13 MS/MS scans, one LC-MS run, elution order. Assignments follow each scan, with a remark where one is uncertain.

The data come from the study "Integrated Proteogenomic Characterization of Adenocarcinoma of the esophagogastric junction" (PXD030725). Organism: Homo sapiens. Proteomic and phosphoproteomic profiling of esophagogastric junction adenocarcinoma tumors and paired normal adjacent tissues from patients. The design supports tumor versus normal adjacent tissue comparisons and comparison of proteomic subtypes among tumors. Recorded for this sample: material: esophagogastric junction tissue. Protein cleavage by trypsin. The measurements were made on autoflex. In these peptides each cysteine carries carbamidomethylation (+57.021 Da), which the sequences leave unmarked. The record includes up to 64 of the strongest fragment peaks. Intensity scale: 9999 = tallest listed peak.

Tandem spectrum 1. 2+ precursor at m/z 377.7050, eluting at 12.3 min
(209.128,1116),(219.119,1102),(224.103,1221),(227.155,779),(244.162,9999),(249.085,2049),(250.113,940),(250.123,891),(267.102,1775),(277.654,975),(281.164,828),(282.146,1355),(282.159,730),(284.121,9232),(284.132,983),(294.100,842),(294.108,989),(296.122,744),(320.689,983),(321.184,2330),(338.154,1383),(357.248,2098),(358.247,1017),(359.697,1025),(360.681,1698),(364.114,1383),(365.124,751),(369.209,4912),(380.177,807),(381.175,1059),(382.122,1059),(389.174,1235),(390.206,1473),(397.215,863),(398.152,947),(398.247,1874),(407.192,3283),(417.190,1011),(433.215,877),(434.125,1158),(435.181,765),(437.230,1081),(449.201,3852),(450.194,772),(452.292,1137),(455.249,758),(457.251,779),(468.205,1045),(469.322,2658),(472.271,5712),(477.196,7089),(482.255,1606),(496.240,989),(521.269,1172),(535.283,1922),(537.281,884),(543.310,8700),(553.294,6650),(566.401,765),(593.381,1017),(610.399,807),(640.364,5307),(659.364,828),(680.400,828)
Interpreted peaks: y2 (244.16) | internal PAD (284.12) | y6 2+ (320.69) | y3 (357.25) | y4-NH3 (455.25) | y4 (472.27) | y5 (543.31) | y6 (640.36)
Top candidate: NPADLPK - good
Modifications: none | Explained intensity: 34% | From protein: Elongation factor 2 (EEF2, P13639)

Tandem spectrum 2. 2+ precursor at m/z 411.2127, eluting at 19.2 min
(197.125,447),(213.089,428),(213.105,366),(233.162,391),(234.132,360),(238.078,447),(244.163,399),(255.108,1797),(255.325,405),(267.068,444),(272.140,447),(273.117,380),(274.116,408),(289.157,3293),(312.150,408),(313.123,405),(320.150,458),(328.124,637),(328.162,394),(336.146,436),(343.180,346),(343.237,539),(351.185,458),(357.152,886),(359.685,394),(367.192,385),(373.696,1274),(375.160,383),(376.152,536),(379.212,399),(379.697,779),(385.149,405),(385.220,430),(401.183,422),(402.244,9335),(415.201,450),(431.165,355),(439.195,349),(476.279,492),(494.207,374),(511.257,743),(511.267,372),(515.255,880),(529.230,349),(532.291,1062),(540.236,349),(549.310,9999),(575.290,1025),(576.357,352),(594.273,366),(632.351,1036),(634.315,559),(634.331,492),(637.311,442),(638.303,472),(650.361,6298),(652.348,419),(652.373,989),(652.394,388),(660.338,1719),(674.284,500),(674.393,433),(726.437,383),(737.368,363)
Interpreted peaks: nothing assigned
Top candidate: none found

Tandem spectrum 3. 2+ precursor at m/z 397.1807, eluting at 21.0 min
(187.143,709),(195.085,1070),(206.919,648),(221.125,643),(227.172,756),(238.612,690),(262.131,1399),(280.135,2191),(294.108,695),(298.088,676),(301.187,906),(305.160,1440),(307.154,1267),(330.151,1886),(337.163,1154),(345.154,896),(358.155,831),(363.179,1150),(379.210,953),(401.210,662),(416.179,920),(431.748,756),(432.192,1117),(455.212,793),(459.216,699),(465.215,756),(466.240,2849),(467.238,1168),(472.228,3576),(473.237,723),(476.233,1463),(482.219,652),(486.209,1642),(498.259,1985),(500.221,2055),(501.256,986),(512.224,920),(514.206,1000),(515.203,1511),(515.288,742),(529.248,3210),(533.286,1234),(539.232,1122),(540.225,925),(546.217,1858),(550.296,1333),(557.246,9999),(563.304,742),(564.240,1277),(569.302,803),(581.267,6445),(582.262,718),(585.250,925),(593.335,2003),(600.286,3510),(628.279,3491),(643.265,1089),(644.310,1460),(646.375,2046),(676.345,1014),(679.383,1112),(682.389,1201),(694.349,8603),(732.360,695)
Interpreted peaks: nothing assigned
Top candidate: no reliable match

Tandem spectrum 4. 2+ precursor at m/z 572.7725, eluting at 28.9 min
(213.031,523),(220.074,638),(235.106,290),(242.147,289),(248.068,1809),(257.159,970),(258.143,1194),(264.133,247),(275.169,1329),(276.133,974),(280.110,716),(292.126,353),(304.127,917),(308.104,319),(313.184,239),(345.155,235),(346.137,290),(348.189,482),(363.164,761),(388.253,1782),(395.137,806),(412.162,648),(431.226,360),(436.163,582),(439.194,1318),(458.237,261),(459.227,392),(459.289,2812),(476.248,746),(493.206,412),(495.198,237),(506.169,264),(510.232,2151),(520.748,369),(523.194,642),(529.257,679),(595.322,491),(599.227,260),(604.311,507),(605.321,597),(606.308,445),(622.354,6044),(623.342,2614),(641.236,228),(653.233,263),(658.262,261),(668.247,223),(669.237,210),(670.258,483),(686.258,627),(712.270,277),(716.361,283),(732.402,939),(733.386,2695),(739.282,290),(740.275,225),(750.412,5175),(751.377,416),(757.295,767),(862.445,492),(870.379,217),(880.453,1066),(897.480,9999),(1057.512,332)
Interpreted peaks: nothing assigned
Top candidate: no peptide assigned

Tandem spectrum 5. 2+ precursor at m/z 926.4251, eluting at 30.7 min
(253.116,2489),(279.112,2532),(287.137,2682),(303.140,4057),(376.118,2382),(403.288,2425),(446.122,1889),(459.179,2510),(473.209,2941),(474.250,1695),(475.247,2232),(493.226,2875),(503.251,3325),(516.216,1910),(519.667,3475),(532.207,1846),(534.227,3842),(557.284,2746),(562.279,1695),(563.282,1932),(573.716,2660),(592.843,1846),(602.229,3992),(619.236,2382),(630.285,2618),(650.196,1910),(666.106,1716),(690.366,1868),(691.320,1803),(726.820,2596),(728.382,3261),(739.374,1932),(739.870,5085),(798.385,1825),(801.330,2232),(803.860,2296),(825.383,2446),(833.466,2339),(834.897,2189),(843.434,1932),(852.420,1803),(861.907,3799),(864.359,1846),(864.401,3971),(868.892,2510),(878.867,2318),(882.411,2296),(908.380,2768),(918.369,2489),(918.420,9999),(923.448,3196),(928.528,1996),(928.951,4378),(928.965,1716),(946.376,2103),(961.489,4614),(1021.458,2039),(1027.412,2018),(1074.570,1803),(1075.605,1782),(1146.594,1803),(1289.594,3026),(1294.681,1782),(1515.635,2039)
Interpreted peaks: nothing assigned
Top candidate: no reliable match

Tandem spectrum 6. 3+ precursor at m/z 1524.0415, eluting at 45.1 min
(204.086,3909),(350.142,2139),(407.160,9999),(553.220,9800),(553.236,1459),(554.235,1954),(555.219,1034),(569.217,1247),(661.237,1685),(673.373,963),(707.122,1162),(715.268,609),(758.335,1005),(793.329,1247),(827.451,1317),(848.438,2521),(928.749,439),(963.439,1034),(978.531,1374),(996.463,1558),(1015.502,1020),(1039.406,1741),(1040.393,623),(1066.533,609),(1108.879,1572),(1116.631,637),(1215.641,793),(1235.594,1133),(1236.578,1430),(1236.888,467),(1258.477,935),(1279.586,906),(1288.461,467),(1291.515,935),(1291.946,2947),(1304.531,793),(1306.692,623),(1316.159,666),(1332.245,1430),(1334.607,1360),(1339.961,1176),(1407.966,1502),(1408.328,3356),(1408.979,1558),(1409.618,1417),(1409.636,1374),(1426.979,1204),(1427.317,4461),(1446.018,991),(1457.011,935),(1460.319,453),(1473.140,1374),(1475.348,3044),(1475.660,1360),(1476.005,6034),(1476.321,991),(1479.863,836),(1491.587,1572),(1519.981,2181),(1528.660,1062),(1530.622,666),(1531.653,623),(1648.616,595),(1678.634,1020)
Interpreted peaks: nothing assigned
Top candidate: not identified

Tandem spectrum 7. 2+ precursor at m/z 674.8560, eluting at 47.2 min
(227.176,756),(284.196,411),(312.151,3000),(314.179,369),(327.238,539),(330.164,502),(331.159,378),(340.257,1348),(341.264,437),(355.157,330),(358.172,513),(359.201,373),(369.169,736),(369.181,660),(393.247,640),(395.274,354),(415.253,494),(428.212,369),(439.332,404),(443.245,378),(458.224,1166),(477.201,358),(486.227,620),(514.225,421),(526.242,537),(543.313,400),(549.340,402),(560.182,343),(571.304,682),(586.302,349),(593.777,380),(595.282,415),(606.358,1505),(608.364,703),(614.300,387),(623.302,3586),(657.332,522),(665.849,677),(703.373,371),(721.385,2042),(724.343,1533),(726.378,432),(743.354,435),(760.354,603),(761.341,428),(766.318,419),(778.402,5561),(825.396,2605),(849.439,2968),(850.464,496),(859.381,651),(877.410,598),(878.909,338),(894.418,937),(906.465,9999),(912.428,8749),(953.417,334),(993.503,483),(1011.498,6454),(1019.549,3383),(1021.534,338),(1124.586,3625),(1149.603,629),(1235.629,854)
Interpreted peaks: nothing assigned
Top candidate: unknown

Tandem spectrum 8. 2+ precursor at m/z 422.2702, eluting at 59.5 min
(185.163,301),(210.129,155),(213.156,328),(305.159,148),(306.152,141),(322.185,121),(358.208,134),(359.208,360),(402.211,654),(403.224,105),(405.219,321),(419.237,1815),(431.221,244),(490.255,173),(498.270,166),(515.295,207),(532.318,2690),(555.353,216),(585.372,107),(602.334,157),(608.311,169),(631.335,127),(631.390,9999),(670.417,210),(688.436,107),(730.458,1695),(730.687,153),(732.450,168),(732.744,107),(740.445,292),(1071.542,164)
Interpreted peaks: a2 (185.16) | b2 (213.16) | y2-NH3 (305.16) | y2 (322.19) | internal LPF (358.21) | y3-NH3 (402.21) | y3 (419.24) | y4-NH3 (515.30) | y4 (532.32) | y5 (631.39) | y6 (730.46)
Top candidate: LVVLPFR - good
Modifications: none | Explained intensity: 83% | From protein: Cleavage and polyadenylation specificity factor subunit 1 (CPSF1, Q10570)

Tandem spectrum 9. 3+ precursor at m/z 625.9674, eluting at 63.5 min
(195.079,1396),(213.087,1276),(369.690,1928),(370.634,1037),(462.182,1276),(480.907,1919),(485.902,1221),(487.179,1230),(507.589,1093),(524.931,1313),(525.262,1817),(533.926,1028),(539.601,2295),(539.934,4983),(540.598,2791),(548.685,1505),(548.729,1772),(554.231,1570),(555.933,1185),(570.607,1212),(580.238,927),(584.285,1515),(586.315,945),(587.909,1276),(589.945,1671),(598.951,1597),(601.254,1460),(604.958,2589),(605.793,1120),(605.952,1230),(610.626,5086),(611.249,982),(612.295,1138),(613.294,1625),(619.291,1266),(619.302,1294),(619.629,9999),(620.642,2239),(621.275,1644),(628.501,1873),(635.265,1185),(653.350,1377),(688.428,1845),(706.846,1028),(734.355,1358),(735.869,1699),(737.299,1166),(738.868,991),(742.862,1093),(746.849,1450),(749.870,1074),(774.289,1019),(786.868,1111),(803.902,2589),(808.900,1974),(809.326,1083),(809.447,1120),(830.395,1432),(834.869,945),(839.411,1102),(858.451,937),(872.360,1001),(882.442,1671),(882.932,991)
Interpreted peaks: nothing assigned
Top candidate: none found

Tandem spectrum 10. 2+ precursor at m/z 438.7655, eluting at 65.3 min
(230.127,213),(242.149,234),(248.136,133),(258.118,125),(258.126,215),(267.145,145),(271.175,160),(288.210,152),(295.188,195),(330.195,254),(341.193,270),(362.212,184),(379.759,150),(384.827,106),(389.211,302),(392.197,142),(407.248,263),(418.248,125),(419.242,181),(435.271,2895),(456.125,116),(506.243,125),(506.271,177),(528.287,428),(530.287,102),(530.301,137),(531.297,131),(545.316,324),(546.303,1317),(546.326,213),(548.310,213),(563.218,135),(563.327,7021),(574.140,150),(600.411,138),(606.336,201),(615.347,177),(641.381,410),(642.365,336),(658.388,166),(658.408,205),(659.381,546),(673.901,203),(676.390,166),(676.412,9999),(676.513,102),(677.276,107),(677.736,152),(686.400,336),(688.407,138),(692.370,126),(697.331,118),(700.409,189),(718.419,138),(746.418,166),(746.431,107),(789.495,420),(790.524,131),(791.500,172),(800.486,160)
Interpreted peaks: internal LQ (242.15) | y2-NH3 (271.18) | y5-NH3 2+ (330.20) | y3-NH3 (418.25) | y3 (435.27) | y4-H2O (545.32) | y4-NH3 (546.30) | y4 (563.33) | y5-NH3 (659.38) | y5 (676.41) | y6 (789.50)
Top candidate: SLLQFLR - good
Modifications: none | Explained intensity: 72% | From protein: 5'-deoxynucleotidase HDDC2 (HDDC2, Q7Z4H3)

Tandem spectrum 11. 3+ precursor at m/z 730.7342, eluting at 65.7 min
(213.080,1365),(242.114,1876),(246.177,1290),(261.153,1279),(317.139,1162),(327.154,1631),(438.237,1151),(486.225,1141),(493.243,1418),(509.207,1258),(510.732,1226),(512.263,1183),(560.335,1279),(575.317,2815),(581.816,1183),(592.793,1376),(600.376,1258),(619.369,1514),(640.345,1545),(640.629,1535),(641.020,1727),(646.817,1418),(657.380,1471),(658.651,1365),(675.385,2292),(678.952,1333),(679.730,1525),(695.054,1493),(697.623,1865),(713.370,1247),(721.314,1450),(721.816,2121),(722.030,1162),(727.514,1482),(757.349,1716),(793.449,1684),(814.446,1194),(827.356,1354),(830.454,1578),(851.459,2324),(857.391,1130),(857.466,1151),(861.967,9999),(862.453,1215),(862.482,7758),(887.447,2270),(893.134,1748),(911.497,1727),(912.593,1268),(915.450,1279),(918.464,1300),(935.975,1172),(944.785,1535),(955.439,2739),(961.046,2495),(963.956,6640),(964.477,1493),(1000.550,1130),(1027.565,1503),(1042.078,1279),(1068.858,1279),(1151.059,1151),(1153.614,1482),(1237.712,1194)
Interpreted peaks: nothing assigned
Top candidate: no peptide assigned

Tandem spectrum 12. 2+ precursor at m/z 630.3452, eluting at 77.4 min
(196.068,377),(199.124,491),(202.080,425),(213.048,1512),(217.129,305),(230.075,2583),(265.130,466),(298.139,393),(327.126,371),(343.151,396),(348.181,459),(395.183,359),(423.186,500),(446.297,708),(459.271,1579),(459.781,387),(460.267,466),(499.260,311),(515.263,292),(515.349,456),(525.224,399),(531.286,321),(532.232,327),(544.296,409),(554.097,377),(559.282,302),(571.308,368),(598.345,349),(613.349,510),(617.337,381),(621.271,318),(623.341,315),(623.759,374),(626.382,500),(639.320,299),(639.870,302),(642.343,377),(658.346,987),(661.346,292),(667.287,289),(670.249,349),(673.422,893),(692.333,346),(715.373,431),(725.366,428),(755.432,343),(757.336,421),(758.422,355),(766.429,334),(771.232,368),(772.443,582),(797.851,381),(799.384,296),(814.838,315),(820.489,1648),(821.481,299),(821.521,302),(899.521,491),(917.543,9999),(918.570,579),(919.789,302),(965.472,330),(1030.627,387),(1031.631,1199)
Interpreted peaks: a2 (202.08) | b2-NH3 (213.05) | b2 (230.08) | b4-NH3 (423.19) | y4 (446.30) | y8 2+ (459.27) | internal PFLNS (559.28) | y6 (673.42) | y7 (820.49) | y8 (917.54) | y9 (1030.63)
Top candidate: DNLPFLNSVLK - fair

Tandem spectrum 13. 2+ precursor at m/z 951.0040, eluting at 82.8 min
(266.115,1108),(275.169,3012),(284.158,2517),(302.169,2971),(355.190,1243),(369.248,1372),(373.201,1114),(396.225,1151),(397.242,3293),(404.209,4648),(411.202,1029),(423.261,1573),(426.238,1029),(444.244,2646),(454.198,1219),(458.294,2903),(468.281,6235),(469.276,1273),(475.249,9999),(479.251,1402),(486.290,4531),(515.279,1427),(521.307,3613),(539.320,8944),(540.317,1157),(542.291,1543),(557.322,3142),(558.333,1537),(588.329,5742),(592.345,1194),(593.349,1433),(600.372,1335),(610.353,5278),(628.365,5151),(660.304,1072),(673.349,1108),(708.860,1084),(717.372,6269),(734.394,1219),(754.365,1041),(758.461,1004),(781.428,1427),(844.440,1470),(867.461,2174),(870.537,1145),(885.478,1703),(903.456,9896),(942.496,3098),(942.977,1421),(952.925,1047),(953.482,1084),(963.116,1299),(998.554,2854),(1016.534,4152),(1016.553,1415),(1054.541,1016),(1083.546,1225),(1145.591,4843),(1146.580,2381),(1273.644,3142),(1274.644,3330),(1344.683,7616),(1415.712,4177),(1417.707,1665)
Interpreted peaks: b3-H2O (284.16) | b3 (302.17) | internal ILAA (369.25) | internal ANPI (396.23) | b4-H2O (397.24) | a5 (458.29) | b5-H2O (468.28) | b5 (486.29) | b6-H2O (539.32) | b6 (557.32) | a7 (600.37) | b7-H2O (610.35) | b7 (628.37) | prec-NH3 2+ (942.50) | y11 (1273.64) | y11 isotope (1274.64) | y12 (1344.68) | y13 (1415.71)
Top candidate: TSILAAANPISGHYDRSK - tentative